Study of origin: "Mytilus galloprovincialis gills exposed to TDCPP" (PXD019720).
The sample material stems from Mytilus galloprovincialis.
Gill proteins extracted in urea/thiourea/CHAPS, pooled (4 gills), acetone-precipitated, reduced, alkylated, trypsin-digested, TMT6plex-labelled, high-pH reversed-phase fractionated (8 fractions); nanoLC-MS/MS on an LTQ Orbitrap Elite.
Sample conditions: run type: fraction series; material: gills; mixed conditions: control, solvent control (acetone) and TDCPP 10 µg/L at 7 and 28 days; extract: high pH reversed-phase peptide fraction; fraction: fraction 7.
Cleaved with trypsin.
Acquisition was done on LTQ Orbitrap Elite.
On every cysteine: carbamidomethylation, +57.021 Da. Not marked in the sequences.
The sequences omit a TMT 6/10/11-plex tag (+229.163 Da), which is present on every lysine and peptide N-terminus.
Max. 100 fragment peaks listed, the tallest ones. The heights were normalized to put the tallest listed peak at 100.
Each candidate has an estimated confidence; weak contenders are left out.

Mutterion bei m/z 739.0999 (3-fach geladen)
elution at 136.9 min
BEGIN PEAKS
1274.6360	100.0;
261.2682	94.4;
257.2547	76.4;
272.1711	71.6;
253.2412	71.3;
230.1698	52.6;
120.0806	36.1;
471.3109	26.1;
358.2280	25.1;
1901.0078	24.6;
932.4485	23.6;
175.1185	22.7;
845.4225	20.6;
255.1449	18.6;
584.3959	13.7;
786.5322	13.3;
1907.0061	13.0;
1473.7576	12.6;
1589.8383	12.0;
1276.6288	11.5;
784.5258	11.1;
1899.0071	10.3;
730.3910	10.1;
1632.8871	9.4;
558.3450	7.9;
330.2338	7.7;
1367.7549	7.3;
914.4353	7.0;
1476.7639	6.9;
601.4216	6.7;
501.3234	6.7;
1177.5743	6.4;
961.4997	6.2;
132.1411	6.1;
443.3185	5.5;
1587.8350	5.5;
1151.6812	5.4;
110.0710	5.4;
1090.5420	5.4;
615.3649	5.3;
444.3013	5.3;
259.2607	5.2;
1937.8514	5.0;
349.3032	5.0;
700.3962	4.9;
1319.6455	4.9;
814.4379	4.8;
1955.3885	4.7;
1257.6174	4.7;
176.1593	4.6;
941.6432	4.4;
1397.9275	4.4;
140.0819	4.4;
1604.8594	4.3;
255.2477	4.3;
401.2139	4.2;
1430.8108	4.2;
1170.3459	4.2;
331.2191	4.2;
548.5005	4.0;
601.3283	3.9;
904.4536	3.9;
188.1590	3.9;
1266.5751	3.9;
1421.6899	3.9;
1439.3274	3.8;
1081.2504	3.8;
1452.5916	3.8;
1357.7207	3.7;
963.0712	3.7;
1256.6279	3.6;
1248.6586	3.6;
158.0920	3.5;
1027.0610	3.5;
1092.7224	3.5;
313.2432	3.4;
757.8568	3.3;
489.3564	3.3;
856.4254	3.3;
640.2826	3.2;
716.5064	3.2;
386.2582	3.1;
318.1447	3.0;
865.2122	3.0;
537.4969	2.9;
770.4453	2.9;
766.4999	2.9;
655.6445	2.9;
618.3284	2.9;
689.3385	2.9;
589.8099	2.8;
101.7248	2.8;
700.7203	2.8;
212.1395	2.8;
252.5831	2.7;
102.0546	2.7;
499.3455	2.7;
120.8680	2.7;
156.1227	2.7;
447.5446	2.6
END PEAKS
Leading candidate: QLIKPSEFNVSIEPR (secure)
Mods: only the fixed ones
Elemental formula: C95[13C]8H169N23[15N]2O28
Theoretical neutral mass: 2214.2778 Da
Precursor error: +0.0 ppm
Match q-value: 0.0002
Neutral mass: 2214.278 Da
Order taken from the database: S11-I12
Annotated peaks:
175.1185 → y1
272.1711 → y2
401.2139 → y3
601.3283 → y5
700.3962 → y6
814.4379 → y7
961.4997 → y8
1090.5420 → y9
1177.5743 → y10
1274.6360 → y11
358.2280 → b1
471.3109 → b2
584.3959 → b3
941.6432 → b4
158.0920 → y1-NH3
255.1449 → y2-NH3
1256.6279 → y11-H2O
1257.6174 → y11-NH3
330.2338 → a1
443.3185 → a2
102.0546 → E immonium
120.0806 → F immonium
230.1698 → cleaved tag